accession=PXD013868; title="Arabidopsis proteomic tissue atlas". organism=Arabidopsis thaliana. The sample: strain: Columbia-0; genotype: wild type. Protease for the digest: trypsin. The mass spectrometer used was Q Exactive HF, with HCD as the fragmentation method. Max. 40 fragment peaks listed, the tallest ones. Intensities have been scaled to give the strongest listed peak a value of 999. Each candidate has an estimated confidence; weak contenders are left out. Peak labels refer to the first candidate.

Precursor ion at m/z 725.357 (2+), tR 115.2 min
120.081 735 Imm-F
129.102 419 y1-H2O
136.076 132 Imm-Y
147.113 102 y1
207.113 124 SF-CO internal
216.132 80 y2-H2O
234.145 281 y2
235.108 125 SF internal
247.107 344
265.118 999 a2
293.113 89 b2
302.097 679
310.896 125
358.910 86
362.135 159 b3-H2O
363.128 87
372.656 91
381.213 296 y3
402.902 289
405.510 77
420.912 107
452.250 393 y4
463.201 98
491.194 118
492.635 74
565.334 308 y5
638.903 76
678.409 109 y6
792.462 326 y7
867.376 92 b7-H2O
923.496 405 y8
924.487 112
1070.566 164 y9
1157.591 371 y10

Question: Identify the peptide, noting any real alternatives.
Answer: {"EYSFMNLLAFSK": "99%"}

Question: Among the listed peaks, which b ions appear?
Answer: b2.

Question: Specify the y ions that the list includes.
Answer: y1, y2, y3, y4, y5, y6, y7, y8, y9 and y10.